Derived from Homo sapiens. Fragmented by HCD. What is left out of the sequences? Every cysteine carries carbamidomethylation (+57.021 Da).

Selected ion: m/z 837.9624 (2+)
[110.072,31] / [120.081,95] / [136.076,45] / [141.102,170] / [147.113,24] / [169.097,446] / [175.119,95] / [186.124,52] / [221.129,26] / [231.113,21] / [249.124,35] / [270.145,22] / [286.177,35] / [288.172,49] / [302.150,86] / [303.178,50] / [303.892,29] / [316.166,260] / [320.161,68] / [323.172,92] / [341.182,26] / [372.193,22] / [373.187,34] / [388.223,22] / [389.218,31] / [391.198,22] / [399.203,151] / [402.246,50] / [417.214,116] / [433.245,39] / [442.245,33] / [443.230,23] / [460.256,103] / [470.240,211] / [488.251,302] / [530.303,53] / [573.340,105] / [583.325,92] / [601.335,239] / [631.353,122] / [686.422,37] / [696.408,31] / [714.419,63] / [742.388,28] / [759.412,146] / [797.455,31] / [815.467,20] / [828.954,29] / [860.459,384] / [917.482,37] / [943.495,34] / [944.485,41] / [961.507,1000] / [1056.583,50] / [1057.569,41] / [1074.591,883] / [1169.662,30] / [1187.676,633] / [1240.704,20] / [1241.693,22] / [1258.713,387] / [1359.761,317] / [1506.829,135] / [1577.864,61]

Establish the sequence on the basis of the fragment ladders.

Precursor record: m/z 837.9624 | charge 2+ | neutral mass 1673.910 Da.

From the C-terminus, the y series, with water plus one proton (19.018) as its origin:
y1 175.119: +156.101 = R
y2 303.178: +128.059 = Q
y3 402.246: +99.068 = V
y4 530.303: +128.057 = Q
y5 631.353: +101.050 = T
y6 759.412: +128.059 = Q
y7 860.459: +101.047 = T
y8 961.507: +101.048 = T
y9 1074.591: +113.084 = L/I
y10 1187.676: +113.085 = L/I
y11 1258.713: +71.037 = A
y12 1359.761: +101.048 = T
y13 1506.829: +147.068 = F
y14 1577.864: +71.035 = A
The whole peptide (MH+) lies 97.05 above the last y ion, matching P

From a start of one proton (1.007), the b ions read from the N-terminal end:
b2 169.097: +168.090 = a gap that may be A + P (this step gives no order)
b3 316.166: +147.069 = F
b4 417.214: +101.048 = T
b5 488.251: +71.037 = A
b6 601.335: +113.084 = L/I
b7 714.419: +113.084 = L/I
b8 815.467: +101.048 = T

The matching peptide is PAFTALLTTQTQVQR; 1673.910 Da is its calculated mass. These steps cannot tell L from I.

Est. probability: 0.99
Fragment annotation: y1 at 175.119; y2 at 303.178; y3 at 402.246; y4 at 530.303; y5 at 631.353; y6 at 759.412; y7 at 860.459; y8 at 961.507; y9 at 1074.591; y10 at 1187.676; y11 at 1258.713; y12 at 1359.761; y13 at 1506.829; y14 at 1577.864; b2 at 169.097; b3 at 316.166; b4 at 417.214; b5 at 488.251; b6 at 601.335; b7 at 714.419; b8 at 815.467; y6-NH3 at 742.388; y8-H2O at 943.495; y8-NH3 at 944.485; y9-H2O at 1056.583; y9-NH3 at 1057.569; y10-H2O at 1169.662; y11-H2O at 1240.704; y11-NH3 at 1241.693; b4-H2O at 399.203; b5-H2O at 470.240; b6-H2O at 583.325; b7-H2O at 696.408; b8-H2O at 797.455; a2 at 141.102; a3 at 288.172; a4 at 389.218; a5 at 460.256; a6 at 573.340; a7 at 686.422; p-H2O^2 at 828.954; int. FT-CO at 221.129; int. FT-H2O at 231.113; int. FT at 249.124; int. TAL at 286.177; int. AFT-H2O at 302.150; int. AFT at 320.161; int. AFTA at 391.198; int. FTAL at 433.245; F immonium at 120.081